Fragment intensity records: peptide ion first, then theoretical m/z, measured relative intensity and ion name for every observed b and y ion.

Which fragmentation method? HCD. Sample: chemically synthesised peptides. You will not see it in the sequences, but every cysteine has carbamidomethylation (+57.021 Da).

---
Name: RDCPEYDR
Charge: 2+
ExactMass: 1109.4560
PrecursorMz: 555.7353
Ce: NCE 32
msms:
  175.119: 100.0  # y1
  272.135: 17.5  # b2
  432.166: 10.3  # b3
  453.209: 17.5  # y3
  658.261: 35.1  # b5
  679.305: 22.7  # y5
  839.335: 23.7  # y6
  936.352: 85.5  # b7
  954.362: 19.6  # y7

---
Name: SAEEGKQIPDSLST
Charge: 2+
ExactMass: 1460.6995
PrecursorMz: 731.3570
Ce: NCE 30
msms:
  120.066: 13.0  # y1
  159.076: 25.0  # b2
  207.098: 43.0  # y2
  288.119: 16.0  # b3
  320.182: 2.0  # y3
  365.672: 1.0  # b7(2+)
  407.214: 2.0  # y4
  417.162: 10.0  # b4
  422.214: 1.0  # b8(2+)
  470.740: 2.0  # b9(2+)
  474.183: 5.0  # b5
  528.254: 5.0  # b10(2+)
  571.770: 15.0  # b11(2+)
  602.278: 13.0  # b6
  619.293: 69.0  # y6
  628.312: 3.0  # b12(2+)
  671.828: 6.0  # b13(2+)
  730.337: 29.0  # b7
  732.377: 6.0  # y7
  843.421: 100.0  # b8
  940.473: 3.0  # b9
  1045.552: 5.0  # y10
  1055.500: 8.0  # b10
  1142.532: 24.0  # b11
  1174.595: 4.0  # y11
  1255.616: 14.0  # b12
  1303.638: 1.0  # y12

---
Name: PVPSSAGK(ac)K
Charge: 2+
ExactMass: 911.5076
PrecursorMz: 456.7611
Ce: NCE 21
msms:
  197.128: 46.0  # b2
  358.701: 64.0  # y7(2+)
  408.235: 2.0  # y8(2+)
  532.309: 2.0  # y5
  619.341: 2.0  # y6
  716.394: 100.0  # y7
  815.462: 1.0  # y8

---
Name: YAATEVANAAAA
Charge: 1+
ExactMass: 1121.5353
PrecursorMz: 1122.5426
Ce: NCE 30
msms:
  235.108: 29.0  # b2
  306.145: 30.0  # b3
  407.193: 37.0  # b4
  536.235: 60.0  # b5
  635.304: 73.0  # b6
  706.341: 35.0  # b7
  820.384: 43.0  # b8
  891.421: 100.0  # b9

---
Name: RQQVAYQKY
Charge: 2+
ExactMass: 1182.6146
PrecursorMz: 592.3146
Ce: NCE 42
msms:
  182.081: 9.0  # y1
  285.167: 13.0  # b2
  310.176: 23.0  # y2
  413.226: 38.0  # b3
  512.294: 41.0  # b4
  583.331: 100.0  # b5
  746.394: 37.0  # b6
  874.453: 23.0  # b7

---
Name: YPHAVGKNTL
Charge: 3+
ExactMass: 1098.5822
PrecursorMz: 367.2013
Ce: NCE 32
msms:
  132.102: 43.0  # y1
  199.595: 6.0  # b3(2+)
  233.150: 43.0  # y2
  347.193: 15.0  # y3
  398.182: 59.0  # b3
  420.240: 100.0  # y8(2+)
  468.767: 32.0  # y9(2+)
  475.287: 19.0  # y4
  532.309: 67.0  # y5
  568.288: 4.0  # b5
  625.309: 11.0  # b6
  631.377: 33.0  # y6
  702.414: 51.0  # y7
  839.473: 17.0  # y8

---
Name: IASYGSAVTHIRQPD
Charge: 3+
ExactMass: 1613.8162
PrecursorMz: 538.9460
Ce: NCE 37
msms:
  134.045: 37.0  # y1
  185.128: 81.0  # b2
  231.098: 41.0  # y2
  272.160: 16.0  # b3
  383.204: 13.0  # y6(2+)
  433.728: 15.0  # y7(2+)
  483.262: 14.0  # y8(2+)
  515.257: 50.0  # y4
  562.296: 17.0  # y10(2+)
  590.807: 35.0  # y11(2+)
  628.341: 56.0  # y5
  672.339: 20.0  # y12(2+)
  715.855: 13.0  # y13(2+)
  751.373: 29.0  # y14(2+)
  765.400: 59.0  # y6
  866.448: 100.0  # y7
  965.516: 46.0  # y8
  1036.553: 11.0  # y9
  1123.585: 13.0  # y10
  1180.607: 39.0  # y11

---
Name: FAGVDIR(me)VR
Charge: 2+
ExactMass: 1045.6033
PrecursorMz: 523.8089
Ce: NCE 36
msms:
  175.119: 21.0  # y1
  219.113: 25.0  # b2
  274.187: 6.0  # y2
  276.134: 22.0  # b3
  279.198: 100.0  # y4(2+)
  336.711: 4.0  # y5(2+)
  386.245: 1.0  # y6(2+)
  414.756: 14.0  # y7(2+)
  450.275: 21.0  # y8(2+)
  490.230: 1.0  # b5
  557.388: 11.0  # y4
  672.415: 10.0  # y5
  773.430: 5.0  # b7
  828.505: 10.0  # y7
  899.542: 6.0  # y8

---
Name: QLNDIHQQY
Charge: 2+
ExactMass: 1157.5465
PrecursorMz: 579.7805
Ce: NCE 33
msms:
  182.081: 72.0  # y1
  242.150: 30.0  # b2
  310.140: 16.0  # y2
  356.193: 4.0  # b3
  425.214: 14.0  # b7(2+)
  438.198: 22.0  # y3
  471.220: 10.0  # b4
  489.244: 12.0  # b8(2+)
  575.257: 100.0  # y4
  688.341: 52.0  # y5
  721.363: 28.0  # b6
  803.368: 36.0  # y6
  849.421: 30.0  # b7
  917.411: 90.0  # y7
  1030.495: 14.0  # y8

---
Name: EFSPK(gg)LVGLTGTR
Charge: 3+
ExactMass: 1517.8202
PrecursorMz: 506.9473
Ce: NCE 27
msms:
  175.119: 3.0  # y1
  217.622: 3.0  # y4(2+)
  274.164: 2.0  # y5(2+)
  276.167: 2.0  # y2
  277.118: 6.0  # b2
  333.188: 17.0  # y3
  352.208: 3.0  # y7(2+)
  364.150: 2.0  # b3
  434.236: 40.0  # y4
  529.819: 4.0  # y9(2+)
  547.320: 13.0  # y5
  578.346: 28.0  # y10(2+)
  604.341: 100.0  # y6
  621.862: 17.0  # y11(2+)
  703.410: 20.0  # y7
  816.494: 6.0  # y8
  972.515: 1.0  # b8

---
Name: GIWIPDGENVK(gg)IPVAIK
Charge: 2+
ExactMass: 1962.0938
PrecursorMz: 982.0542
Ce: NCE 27
msms:
  147.113: 1.0  # y1
  171.113: 3.0  # b2
  260.197: 2.0  # y2
  331.234: 5.0  # y3
  357.192: 85.0  # b3
  470.276: 15.0  # b4
  527.355: 29.0  # y5
  567.329: 2.0  # b5
  640.439: 5.0  # y6
  747.420: 75.0  # y13(2+)
  803.962: 18.0  # y14(2+)
  882.577: 8.0  # y7
  897.001: 6.0  # y15(2+)
  1081.531: 2.0  # b10
  1095.688: 5.0  # y9
  1281.753: 6.0  # y11
  1323.669: 2.0  # b11
  1396.779: 3.0  # y12
  1436.753: 7.0  # b12
  1493.832: 100.0  # y13
  1606.916: 2.0  # y14